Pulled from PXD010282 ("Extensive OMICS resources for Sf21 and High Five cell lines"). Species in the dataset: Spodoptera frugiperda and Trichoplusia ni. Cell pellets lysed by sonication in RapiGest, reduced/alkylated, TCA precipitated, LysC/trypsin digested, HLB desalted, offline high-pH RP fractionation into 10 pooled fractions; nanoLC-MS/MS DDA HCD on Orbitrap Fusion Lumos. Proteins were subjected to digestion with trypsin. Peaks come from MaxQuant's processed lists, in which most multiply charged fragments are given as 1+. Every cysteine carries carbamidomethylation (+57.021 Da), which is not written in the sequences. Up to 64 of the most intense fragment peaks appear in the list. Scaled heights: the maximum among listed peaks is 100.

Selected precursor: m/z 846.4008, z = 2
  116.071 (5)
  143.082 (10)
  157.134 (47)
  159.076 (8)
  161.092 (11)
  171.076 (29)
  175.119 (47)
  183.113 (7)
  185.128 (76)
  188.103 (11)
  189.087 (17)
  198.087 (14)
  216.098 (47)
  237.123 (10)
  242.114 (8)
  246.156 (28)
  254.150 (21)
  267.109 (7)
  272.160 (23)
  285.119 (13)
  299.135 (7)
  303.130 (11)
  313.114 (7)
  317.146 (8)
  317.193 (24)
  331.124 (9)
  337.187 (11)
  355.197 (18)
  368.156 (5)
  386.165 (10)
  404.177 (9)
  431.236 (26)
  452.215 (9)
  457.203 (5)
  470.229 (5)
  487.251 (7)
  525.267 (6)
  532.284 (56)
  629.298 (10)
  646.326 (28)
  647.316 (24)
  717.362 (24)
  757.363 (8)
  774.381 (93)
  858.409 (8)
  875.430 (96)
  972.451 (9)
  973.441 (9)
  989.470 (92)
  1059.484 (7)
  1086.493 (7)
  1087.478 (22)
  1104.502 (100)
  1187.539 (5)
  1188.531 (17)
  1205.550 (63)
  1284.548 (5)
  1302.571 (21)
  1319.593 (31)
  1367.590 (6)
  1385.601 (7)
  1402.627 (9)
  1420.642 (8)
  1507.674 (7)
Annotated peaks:
1104.50 → y11
875.43 → y9
774.38 → y8
989.47 → y10
185.13 → b2
1205.55 → y12
532.28 → y5
175.12 → y1
216.10 → internal TN
157.13 → a2
1319.59 → y13
171.08 → internal ST-18
646.33 → y6
246.16 → y2
431.24 → y4
317.19 → y3
717.36 → y7
272.16 → b3
1087.48 → y11-17
1302.57 → y13-17
254.15 → b3-18
355.20 → b4-18
189.09 → internal ST
1188.53 → y12-17
198.09 → internal TN-18
285.12 → internal STN-18
188.10 → internal TN-28
303.13 → internal STN
161.09 → internal ST-28
143.08 → internal AA
629.30 → y6-17
331.12 → internal NTN[+0.9840]
972.45 → y10-17
404.18 → internal STNT
1402.63 → y14-18
159.08 → internal AS
1420.64 → y14
317.15 → internal TNT
858.41 → y9-17
757.36 → y8-17
1507.67 → y15
313.11 → internal NTN[+0.9840]-18
299.14 → internal TNT-18
1086.49 → y11-18
487.25 → b5
1187.54 → y12-18
470.23 → b5-17
Likeliest peptide: LASTNTN[+0.9840]NTGANTNAAR (confidence 95%)
Modifications: deamidation on N7 | Chemical formula: C65H110N24O29 | Calculated mass: 1690.7871 Da | Backbone bonds with an ion: 15 of 16 | Observed mass: 1690.787 Da | Residues whose order the peaks leave open: L1-A2